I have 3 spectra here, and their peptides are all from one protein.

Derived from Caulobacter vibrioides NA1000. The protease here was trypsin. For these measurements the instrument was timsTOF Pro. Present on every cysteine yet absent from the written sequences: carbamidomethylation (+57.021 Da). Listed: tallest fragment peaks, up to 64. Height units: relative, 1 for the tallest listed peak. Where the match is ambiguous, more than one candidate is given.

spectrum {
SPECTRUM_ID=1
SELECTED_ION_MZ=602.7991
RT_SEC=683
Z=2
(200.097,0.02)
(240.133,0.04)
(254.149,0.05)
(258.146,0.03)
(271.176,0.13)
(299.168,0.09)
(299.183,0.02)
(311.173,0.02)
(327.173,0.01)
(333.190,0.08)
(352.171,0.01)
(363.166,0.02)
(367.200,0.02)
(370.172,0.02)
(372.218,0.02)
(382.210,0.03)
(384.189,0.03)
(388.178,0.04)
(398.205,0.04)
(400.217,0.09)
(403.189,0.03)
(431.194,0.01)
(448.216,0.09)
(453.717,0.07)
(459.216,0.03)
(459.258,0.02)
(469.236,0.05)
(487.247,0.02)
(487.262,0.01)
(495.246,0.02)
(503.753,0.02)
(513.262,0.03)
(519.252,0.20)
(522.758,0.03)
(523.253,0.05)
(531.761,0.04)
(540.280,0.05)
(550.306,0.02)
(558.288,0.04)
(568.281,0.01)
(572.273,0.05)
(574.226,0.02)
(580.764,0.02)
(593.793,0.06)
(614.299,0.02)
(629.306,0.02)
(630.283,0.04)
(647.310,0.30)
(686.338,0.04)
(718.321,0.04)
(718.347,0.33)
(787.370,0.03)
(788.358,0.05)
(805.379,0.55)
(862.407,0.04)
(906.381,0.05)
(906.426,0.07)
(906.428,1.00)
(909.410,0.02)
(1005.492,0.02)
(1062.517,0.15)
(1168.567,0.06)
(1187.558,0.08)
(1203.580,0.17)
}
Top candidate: AAGVTSAQADASR
ID confidence: 0.99
Identified fragments:
y9 906.428
y8 805.379
y7 718.347
y6 647.310
y5 519.252
y11 1062.517
a4 271.176
y4 448.216
b5 400.217
b4 299.168
y3 333.190
y9++ 453.717
prec-H2O++ 593.793
b6-H2O 469.236
y8-NH3 788.358
y11-NH3++ 523.253
b7-H2O 540.280
internal GVT-H2O 240.133
y11++ 531.761
b7 558.288
b8 686.338
y6-NH3 630.283
y11-H2O++ 522.758
y8-H2O 787.370
b5-H2O 382.210
y8++ 403.189
internal GVT 258.146
b6 487.247
y10 1005.492
a6 459.258
y6-H2O 629.306
y4-NH3 431.194

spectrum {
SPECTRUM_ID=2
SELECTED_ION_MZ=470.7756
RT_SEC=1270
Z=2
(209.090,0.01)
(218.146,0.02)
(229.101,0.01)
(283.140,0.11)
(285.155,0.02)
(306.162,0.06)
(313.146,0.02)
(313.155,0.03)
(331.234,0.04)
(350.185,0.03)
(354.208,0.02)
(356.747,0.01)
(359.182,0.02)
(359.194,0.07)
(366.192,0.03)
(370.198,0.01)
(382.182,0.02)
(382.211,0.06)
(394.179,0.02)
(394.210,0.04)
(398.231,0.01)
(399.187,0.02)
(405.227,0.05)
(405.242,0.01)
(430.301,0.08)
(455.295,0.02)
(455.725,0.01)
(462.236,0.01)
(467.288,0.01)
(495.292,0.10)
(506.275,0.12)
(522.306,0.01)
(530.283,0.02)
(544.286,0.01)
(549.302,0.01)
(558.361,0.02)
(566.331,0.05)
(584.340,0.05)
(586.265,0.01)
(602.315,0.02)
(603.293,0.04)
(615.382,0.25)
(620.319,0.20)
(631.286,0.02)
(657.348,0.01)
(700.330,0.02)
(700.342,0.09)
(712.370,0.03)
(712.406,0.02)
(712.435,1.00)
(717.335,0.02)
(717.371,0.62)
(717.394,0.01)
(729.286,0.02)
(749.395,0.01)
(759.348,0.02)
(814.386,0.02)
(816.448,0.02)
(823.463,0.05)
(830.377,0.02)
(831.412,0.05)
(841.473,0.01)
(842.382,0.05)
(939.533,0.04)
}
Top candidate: VEPGQVLAK
ID confidence: 0.99
Identified fragments:
y7 712.435
y6 615.382
internal PGQ 283.140
internal PGQVL 495.292
y4 430.301
internal PGQV 382.211
internal PGQVLA 566.331
y8-H2O 823.463
y3 331.234
internal GQV 285.155
y5 558.361
y8 841.473

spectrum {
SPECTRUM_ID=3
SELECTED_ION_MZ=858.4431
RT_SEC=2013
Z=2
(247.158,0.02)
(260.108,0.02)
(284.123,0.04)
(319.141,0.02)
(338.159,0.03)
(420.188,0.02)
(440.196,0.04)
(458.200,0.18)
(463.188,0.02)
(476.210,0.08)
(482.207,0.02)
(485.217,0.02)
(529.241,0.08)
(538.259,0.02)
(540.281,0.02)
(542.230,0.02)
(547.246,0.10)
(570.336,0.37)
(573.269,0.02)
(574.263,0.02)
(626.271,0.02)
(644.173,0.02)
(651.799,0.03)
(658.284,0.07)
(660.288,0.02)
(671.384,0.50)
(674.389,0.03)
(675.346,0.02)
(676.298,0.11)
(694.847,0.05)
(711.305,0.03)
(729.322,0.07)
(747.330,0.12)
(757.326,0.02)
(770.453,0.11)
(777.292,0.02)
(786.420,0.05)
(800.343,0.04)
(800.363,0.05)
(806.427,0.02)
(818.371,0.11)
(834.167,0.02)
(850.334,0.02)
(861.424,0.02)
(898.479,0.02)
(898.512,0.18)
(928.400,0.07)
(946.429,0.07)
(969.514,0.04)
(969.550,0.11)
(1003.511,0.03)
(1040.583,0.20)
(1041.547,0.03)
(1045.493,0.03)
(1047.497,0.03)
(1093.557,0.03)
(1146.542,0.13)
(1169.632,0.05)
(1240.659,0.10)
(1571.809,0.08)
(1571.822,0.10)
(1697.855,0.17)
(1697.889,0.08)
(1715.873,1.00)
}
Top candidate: SGPSFAEAAQVTPQVAR
ID confidence: 0.99
Identified fragments:
prec 1715.873
y6 671.384
y5 570.336
y10 1040.583
y8 898.512
b5-H2O 458.200
b12 1146.542
b8 747.330
y9 969.550
b9 818.371
y7 770.453
b7 676.298
b6 547.246
y12 1240.659
y15 1571.822
b6-H2O 529.241
b5 476.210
b8-H2O 729.322
b7-H2O 658.284
b10 946.429
y15++ 786.420
b9-H2O 800.363
y11 1169.632
b11 1045.493

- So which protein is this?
  Multidrug resistance protein A, efflux pump (CCNA_03830, A0A0H3CCL9).

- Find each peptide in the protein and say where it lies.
  VEPGQVLAK (72-80), AAGVTSAQADASR (122-134), SGPSFAEAAQVTPQVAR (348-364).

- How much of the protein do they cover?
  Coverage = 39/369 residues = 11%.